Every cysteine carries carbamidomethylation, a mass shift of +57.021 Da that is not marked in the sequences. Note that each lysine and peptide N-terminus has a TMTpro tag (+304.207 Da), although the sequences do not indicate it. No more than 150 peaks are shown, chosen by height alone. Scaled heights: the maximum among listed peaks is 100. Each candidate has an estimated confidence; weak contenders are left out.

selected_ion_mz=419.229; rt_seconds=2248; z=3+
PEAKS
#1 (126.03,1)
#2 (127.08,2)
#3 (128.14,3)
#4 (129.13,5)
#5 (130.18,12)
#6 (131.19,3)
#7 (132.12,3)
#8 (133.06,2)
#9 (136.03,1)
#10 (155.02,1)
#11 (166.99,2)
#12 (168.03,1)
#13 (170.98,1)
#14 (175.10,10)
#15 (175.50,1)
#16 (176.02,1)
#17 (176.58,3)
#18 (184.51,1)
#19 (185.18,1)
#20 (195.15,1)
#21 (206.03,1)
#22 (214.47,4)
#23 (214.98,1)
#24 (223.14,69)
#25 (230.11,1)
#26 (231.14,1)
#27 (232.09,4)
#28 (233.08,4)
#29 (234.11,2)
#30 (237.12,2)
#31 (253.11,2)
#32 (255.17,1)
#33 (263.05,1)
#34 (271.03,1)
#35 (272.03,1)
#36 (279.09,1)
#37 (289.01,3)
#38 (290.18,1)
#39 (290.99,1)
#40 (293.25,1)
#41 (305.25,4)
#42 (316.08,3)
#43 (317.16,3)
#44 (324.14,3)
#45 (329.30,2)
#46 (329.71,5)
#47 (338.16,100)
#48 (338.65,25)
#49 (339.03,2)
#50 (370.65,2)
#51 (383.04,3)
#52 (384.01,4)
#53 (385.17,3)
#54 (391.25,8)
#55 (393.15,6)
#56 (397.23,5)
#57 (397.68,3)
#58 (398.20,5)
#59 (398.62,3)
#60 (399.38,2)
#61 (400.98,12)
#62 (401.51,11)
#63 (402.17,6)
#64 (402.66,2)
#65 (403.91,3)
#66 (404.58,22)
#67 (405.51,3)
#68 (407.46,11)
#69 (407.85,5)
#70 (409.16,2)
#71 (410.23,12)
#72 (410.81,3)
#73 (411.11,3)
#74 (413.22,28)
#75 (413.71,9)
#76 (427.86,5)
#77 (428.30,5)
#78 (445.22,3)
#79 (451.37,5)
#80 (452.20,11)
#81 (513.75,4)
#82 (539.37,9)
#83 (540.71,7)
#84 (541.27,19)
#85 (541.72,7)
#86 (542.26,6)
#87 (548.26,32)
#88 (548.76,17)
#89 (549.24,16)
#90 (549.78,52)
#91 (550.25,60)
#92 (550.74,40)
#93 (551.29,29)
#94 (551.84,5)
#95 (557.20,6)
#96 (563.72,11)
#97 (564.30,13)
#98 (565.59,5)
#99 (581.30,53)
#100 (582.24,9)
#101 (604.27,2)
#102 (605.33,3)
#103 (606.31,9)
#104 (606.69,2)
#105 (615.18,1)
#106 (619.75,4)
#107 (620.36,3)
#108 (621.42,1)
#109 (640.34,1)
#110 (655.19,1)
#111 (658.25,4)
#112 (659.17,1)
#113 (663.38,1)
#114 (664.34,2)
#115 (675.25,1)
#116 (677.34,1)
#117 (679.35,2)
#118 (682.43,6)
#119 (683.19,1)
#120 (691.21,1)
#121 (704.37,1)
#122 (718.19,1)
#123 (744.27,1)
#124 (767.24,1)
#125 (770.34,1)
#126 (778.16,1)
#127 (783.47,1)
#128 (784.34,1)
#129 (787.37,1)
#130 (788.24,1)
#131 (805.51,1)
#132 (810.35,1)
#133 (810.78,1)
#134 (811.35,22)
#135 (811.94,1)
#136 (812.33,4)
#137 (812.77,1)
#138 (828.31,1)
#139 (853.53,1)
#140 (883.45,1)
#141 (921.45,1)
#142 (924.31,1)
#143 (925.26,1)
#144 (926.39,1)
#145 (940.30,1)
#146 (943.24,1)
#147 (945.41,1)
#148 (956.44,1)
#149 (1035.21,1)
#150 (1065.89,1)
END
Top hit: FETENRR
Match confidence: good
Other possibilities: -
Monoisotopic mass: 1254.6641 Da
Share of listed intensity explained: 33%
Bond coverage: 5 of 6
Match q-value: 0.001
From protein: DNA-directed RNA polymerase subunit beta' (rpoC, A0ABY3WDV2)
Position in protein: 1174-1180
Organism: Streptomyces formicae
Precursor neutral mass: 1254.665 Da
Ions assigned: 338.16 y5(2+) | 223.14 y3(2+) | 581.30 b2 | 413.22 precursor-H2O(3+) | 811.35 b4 | 541.27 b6(2+) | 452.20 b1 | 175.10 y1 | 582.24 b2+i | 682.43 b3 | 445.22 y3 | 664.34 b3-H2O

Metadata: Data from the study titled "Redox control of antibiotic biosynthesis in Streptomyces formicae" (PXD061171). The sample originates from Streptomyces formicae. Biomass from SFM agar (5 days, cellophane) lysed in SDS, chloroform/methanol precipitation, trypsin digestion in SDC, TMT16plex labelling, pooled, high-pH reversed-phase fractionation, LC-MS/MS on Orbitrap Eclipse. Experimental condition: material: whole-cell biomass; medium: SFM agar; time: 5 days growth. Protease: trypsin. Tandem mass spectra were obtained on Orbitrap Eclipse by means of CID fragmentation. The fragment scans are low resolution (about ±0.5 m/z).